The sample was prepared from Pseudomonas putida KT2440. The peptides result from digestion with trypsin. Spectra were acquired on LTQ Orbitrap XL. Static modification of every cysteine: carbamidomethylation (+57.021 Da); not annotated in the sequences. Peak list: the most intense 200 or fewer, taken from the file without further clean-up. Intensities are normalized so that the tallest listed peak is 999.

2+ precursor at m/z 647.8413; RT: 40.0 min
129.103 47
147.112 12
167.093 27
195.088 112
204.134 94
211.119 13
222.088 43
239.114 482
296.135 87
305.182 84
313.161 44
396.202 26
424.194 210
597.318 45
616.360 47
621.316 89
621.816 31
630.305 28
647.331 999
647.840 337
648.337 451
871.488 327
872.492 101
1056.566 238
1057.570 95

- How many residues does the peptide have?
  The peptide is 13 residues long.

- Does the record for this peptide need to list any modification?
  No.

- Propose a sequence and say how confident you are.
  1. THGQPASPTTLGK, 99%

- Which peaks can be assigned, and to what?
  129.103 y1-H2O+ | 147.112 y1+ | 167.093 int HG-CO | 195.088 int HG | 204.134 y2+ | 211.119 a2+ | 239.114 b2+ | 296.135 b3+ | 396.202 a4+ | 424.194 b4+ | 597.318 y12++ | 616.360 y6+ | 647.840 precursor++ | 648.337 precursor++ M+1 | 871.488 y9+ | 872.492 y9+ M+1 | 1056.566 y11+ | 1057.570 y11+ M+1

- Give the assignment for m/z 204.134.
  The ion at m/z 204.134 is y2+, corresponding to the last 2 residues (GK), charge 1+.

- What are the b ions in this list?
  b2, b3 and b4.

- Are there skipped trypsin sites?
  There are none.

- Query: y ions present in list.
  y1, y2, y6, y9, y11 and y12.